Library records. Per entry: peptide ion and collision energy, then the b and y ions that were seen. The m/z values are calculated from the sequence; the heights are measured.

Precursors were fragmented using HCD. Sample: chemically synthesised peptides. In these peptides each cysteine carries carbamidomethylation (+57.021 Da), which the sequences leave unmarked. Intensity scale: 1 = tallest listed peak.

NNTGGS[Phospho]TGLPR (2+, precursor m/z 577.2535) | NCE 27
```text
	pk 175.119 0.320 y1
	pk 229.093 0.970 b2
	pk 272.172 1.000 y2
	pk 330.141 0.300 b3
	pk 385.256 0.090 y3
	pk 442.277 0.280 y4
	pk 463.211 0.260 y9^2
	pk 520.232 0.300 y10^2
	pk 543.325 0.220 y5
	pk 710.323 0.120 y6
	pk 767.345 0.250 y7
	pk 824.366 0.840 y8
	pk 925.414 0.940 y9
```

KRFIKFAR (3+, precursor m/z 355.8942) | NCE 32
```text
	pk 175.119 0.370 y1
	pk 197.116 0.030 y3^2
	pk 216.640 0.020 b3^2
	pk 246.156 0.320 y2
	pk 261.163 0.020 y4^2
	pk 285.203 0.110 b2
	pk 337.229 0.030 b5^2
	pk 393.224 1.000 y3
	pk 432.272 0.140 b3
	pk 469.290 0.070 y7^2
	pk 521.319 0.330 y4
	pk 545.356 0.180 b4
	pk 634.404 0.020 y5
	pk 673.451 0.050 b5
	pk 781.472 0.020 y6
```

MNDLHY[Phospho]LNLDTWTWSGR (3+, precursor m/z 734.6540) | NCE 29
```text
	pk 175.119 0.040 y1
	pk 232.140 0.070 y2
	pk 246.091 0.020 b2
	pk 303.653 0.030 y5^2
	pk 319.172 0.240 y3
	pk 361.118 0.020 b3
	pk 396.693 0.020 y6^2
	pk 505.252 0.630 y4
	pk 541.212 0.150 b8^2
	pk 597.754 0.060 b9^2
	pk 606.299 1.000 y5
	pk 611.261 0.090 b5
	pk 655.268 0.140 b10^2
	pk 705.792 0.110 b11^2
	pk 792.379 0.520 y6
	pk 854.290 0.140 b6
	pk 893.426 0.420 y7
	pk 967.374 0.200 b7
	pk 1008.453 0.280 y8
	pk 1035.957 0.030 y16^2
	pk 1081.417 0.320 b8
	pk 1121.537 0.060 y9
	pk 1194.501 0.120 b9
	pk 1235.580 0.030 y10
	pk 1309.528 0.150 b10
	pk 1410.576 0.060 b11
```

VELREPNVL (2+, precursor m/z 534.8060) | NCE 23
```text
	pk 132.102 0.150 y1
	pk 229.118 0.310 b2
	pk 231.170 0.180 y2
	pk 342.202 0.020 b3
	pk 419.725 0.890 b7^2
	pk 442.266 0.070 y4
	pk 469.259 0.920 b8^2
	pk 485.272 0.020 y8^2
	pk 498.303 0.060 b4
	pk 571.309 0.010 y5
	pk 627.346 0.130 b5
	pk 724.399 0.020 b6
	pk 727.410 0.070 y6
	pk 838.442 1.000 b7
	pk 840.494 0.400 y7
	pk 937.510 0.360 b8
	pk 969.536 0.080 y8
```

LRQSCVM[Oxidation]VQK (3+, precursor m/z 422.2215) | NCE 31
```text
	pk 147.113 0.450 y1
	pk 199.629 0.090 b3^2
	pk 243.145 0.140 b4^2
	pk 270.192 0.330 b2
	pk 275.171 0.340 y2
	pk 310.675 0.040 y5^2
	pk 323.160 0.180 b5^2
	pk 372.695 0.110 b6^2
	pk 374.240 0.480 y3
	pk 398.251 0.310 b3
	pk 446.212 0.040 b7^2
	pk 485.283 0.640 b4
	pk 521.275 0.890 y4
	pk 576.287 0.050 y9^2
	pk 620.344 0.420 y5
	pk 645.314 1.000 b5
	pk 744.382 0.400 b6
	pk 780.374 0.040 y6
	pk 891.418 0.160 b7
	pk 990.486 0.040 b8
```

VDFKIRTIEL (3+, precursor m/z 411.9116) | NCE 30
```text
	pk 132.102 1.000 y1
	pk 215.103 0.410 b2
	pk 436.782 0.180 y7^2
	pk 487.295 0.130 b8^2
	pk 510.316 0.160 y8^2
	pk 551.816 0.200 b9^2
	pk 567.830 0.180 y9^2
	pk 631.377 0.140 y5
	pk 744.461 0.400 y6
	pk 860.499 0.160 b7
	pk 872.556 0.160 y7
	pk 973.583 0.060 b8
```

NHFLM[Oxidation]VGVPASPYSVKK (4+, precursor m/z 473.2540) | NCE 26
```text
	pk 147.113 0.050 y1
	pk 252.109 0.030 b2
	pk 275.208 0.030 y2
	pk 326.187 0.240 y9^3
	pk 330.152 0.210 b5^2
	pk 361.216 0.060 y6^2
	pk 379.686 0.050 b6^2
	pk 399.178 0.050 b3
	pk 404.732 0.030 y7^2
	pk 408.197 0.180 b7^2
	pk 461.308 0.050 y4
	pk 488.777 1.000 y9^2
	pk 512.262 0.220 b4
	pk 538.311 0.050 y10^2
	pk 566.822 0.050 y11^2
	pk 616.356 0.040 y12^2
	pk 624.372 0.020 y5
	pk 659.297 0.270 b5
	pk 721.424 0.140 y6
	pk 758.365 0.050 b6
	pk 808.456 0.170 y7
	pk 815.387 0.280 b7
	pk 879.493 0.100 y8
	pk 914.455 0.070 b8
	pk 976.546 0.060 y9
```

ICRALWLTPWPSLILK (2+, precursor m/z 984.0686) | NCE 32
```text
	pk 147.113 0.370 y1
	pk 260.197 0.610 y2
	pk 373.281 0.230 y3
	pk 430.223 0.130 b3
	pk 556.308 0.110 b9^2
	pk 614.344 0.220 b5
	pk 649.347 0.160 b10^2
	pk 670.450 0.470 y6
	pk 697.874 0.140 b11^2
	pk 741.390 0.120 b12^2
	pk 797.932 0.100 b13^2
	pk 800.424 0.220 b6
	pk 913.508 0.420 b7
	pk 953.582 0.280 y8
	pk 1014.555 0.930 b8
	pk 1054.630 0.090 y9
	pk 1297.687 1.000 b10
	pk 1481.772 0.150 b12
	pk 1594.856 0.240 b13
	pk 1707.940 0.210 b14
```

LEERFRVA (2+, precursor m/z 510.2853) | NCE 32
```text
	pk 189.123 0.050 y2
	pk 243.134 0.160 b2
	pk 324.701 0.210 y5^2
	pk 345.224 0.030 y3
	pk 389.222 1.000 y6^2
	pk 416.227 0.270 b6^2
	pk 465.761 0.040 b7^2
	pk 492.293 0.110 y4
	pk 528.278 0.040 b4
```

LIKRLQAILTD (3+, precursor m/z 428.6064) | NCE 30
```text
	pk 134.045 1.000 y1
	pk 227.175 0.180 b2
	pk 235.092 0.360 y2
	pk 355.270 0.020 b3
	pk 376.761 0.040 b6^2
	pk 412.279 0.330 b7^2
	pk 468.821 0.610 b8^2
	pk 511.371 0.360 b4
	pk 525.363 0.110 b9^2
	pk 575.887 0.010 b10^2
	pk 624.456 0.030 b5
	pk 752.514 0.080 b6
	pk 823.551 0.270 b7
	pk 936.635 0.200 b8
	pk 1049.719 0.030 b9
```